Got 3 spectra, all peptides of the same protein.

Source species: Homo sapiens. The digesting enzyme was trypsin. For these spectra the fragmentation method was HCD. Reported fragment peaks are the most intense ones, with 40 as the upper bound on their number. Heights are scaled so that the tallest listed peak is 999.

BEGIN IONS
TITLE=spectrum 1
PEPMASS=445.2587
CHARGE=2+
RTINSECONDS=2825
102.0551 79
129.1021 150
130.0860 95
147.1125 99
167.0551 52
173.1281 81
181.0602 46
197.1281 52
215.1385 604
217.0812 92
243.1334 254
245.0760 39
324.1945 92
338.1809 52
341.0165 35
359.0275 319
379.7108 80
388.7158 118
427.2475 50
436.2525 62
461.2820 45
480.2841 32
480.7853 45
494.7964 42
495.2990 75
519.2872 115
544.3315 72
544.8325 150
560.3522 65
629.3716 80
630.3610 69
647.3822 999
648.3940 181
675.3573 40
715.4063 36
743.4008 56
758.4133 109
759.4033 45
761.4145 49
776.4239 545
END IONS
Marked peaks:
102.0551	imm. E
129.1021	y1-H2O
130.0860	y1-NH3
147.1125	y1
215.1385	a2
217.0812	int(ES)
243.1334	b2
324.1945	y6++
379.7108	y7-H2O++
388.7158	y7++
436.2525	p-H2O++
461.2820	y4
560.3522	y5
629.3716	y6-H2O
630.3610	y6-NH3
647.3822	y6
715.4063	a7
743.4008	b7
758.4133	y7-H2O
759.4033	y7-NH3
776.4239	y7
ID: LESVRGTK
Confidence: 0.99

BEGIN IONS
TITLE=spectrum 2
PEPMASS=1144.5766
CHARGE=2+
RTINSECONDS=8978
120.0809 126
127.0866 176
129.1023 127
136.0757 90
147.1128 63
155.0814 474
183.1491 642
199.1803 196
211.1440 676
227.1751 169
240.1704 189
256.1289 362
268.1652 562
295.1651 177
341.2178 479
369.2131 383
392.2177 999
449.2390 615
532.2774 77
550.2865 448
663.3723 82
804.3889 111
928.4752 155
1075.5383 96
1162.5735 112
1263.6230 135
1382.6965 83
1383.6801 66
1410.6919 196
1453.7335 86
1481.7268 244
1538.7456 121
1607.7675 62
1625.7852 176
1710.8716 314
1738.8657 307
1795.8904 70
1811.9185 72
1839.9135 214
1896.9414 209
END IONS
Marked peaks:
120.0809	imm. F
127.0866	int(GP-CO)
136.0757	imm. Y
155.0814	int(GP)
183.1491	int(PL-CO)
199.1803	a2
211.1440	int(PL)
227.1751	b2
256.1289	int(TGP)
268.1652	int(GPL)
295.1651	y2
369.2131	int(ITGP)
392.2177	y3
449.2390	y4
532.2774	y5-H2O
550.2865	y5
663.3723	y6
804.3889	b15-H2O++
928.4752	b8
1075.5383	b9
1162.5735	b10
1263.6230	b11
1382.6965	a12
1410.6919	b12
1453.7335	a13
1481.7268	b13
1538.7456	b14
1607.7675	b15-H2O
1625.7852	b15
1710.8716	a16
1738.8657	b16
1811.9185	a17
1839.9135	b17
1896.9414	b18
ID: LLEGEETRFSTFAGSITGPLY
Confidence: 0.99

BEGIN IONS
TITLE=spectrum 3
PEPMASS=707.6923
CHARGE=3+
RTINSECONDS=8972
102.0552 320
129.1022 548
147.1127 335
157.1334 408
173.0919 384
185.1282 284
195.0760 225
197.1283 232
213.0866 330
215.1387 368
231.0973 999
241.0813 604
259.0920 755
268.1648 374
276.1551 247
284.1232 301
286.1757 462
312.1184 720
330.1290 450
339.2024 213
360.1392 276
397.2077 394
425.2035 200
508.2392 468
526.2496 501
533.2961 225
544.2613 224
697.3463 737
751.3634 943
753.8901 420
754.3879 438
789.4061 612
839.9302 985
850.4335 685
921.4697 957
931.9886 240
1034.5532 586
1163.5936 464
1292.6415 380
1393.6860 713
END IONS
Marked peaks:
102.0552	a1
129.1022	y1-H2O
147.1127	y1
157.1334	int(AL-CO)
173.0919	int(TA)
185.1282	int(AL)
197.1283	int(LT-H2O)
215.1387	int(LT)
231.0973	a2
241.0813	b2-H2O
259.0920	b2
268.1648	int(ALT-H2O)
276.1551	y2
286.1757	int(ALT)
312.1184	b3-H2O
330.1290	b3
360.1392	int(TEE)
425.2035	b4-H2O
526.2496	b5-H2O
533.2961	y4
544.2613	b5
697.3463	y12++
751.3634	y6
753.8901	y13++
754.3879	y13++ 13C
789.4061	y14++
839.9302	y15++
850.4335	y7
921.4697	y8
931.9886	y17++
1034.5532	y9
1163.5936	y10
1292.6415	y11
1393.6860	y12
ID: EEALTAITEELAVSMKEEK
Confidence: 0.99

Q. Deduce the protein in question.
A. Neurofilament medium polypeptide (NEFM, P07197).

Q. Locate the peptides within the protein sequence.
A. LESVRGTK (331-338), LLEGEETRFSTFAGSITGPLY (404-424), EEALTAITEELAVSMKEEK (470-488).

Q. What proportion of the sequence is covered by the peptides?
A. Out of 916 residues, 48; that is 5%.